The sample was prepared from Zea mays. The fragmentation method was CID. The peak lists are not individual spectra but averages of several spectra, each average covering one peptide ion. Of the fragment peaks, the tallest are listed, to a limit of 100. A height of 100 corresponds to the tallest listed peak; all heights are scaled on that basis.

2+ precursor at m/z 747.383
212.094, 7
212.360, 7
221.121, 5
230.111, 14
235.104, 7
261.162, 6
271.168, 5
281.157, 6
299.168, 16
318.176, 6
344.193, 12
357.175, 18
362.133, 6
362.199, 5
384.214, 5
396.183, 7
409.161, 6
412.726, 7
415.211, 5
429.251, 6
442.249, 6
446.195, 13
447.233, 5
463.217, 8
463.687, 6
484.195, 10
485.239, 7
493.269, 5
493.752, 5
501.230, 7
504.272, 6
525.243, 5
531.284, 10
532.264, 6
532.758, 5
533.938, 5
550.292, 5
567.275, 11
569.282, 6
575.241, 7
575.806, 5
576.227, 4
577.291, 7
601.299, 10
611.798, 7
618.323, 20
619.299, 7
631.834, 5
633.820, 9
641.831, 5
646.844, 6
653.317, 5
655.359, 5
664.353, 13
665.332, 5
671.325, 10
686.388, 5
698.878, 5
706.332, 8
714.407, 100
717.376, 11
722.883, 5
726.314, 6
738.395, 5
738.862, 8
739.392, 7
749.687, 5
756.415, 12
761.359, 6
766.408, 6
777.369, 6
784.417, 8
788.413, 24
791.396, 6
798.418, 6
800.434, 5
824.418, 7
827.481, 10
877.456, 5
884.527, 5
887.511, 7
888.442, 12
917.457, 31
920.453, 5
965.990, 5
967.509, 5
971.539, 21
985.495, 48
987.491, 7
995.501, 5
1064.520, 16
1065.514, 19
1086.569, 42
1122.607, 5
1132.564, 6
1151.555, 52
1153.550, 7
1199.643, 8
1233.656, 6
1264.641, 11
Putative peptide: TGAISFEAVNTDIR
How sure: almost certain, 99%
Formula: C64H104N18O23
Monoisotopic mass: 1492.7522 Da
Intensity explained: 25%
Stretches of unproven order: T1-A3, T11-R14
Fragment annotation:
1151.555	y10
917.457	y8
788.413	y7
618.323	y5
1065.514	y9 13C
1064.520	y9
230.111	b3
567.275	y10-H2O 2+
1264.641	y11
717.376	y6
706.332	b7
738.862	prec-NH3 2+
577.291	b6
777.369	b8
504.272	y4
271.168	y2-NH3
532.758	y9 2+